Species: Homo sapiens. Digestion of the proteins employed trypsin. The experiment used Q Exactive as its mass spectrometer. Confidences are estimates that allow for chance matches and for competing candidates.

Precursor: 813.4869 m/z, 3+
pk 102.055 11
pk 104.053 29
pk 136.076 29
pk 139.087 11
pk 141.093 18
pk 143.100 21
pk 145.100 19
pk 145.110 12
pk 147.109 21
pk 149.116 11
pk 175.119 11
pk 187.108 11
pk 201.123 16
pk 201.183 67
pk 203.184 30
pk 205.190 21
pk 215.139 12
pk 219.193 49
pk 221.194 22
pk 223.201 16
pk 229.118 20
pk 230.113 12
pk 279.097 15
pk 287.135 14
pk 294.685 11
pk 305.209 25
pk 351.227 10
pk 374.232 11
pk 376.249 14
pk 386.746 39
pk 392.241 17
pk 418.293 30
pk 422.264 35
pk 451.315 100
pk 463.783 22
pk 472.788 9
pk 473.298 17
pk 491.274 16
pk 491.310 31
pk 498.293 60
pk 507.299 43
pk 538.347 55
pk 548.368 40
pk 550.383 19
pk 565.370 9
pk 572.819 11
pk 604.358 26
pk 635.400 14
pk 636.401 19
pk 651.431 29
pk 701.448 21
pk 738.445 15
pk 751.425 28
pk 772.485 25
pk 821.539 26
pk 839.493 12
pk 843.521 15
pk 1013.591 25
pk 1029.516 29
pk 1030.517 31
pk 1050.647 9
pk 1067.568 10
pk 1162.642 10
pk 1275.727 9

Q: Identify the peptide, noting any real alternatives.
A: (+304.21)-SVPLAATSMLITQGLISK(+304.21) (prob. 0.99)

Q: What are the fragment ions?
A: {"104.053": "Imm-M", "287.135": "internal TQG", "305.209": "tag ion", "392.241": "b1", "451.315": "y1", "473.298": "b2-18", "491.310": "b2", "538.347": "y2", "651.431": "y3", "701.448": "b4", "772.485": "b5", "821.539": "y5", "843.521": "b6", "1013.591": "b8-18", "1050.647": "y7", "1162.642": "b9", "1275.727": "b10"}

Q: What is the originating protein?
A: OCIA domain-containing protein 1 (OCIAD1, Q9NX40), residues 47 to 64.

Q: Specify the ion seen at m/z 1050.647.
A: Assignment for m/z 1050.647: y7, i.e. the last 7 residues (TQGLISK), charge 1+.

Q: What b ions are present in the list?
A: b1, b2, b4, b5, b6, b9 and b10.

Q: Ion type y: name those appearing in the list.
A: y1, y2, y3, y5 and y7.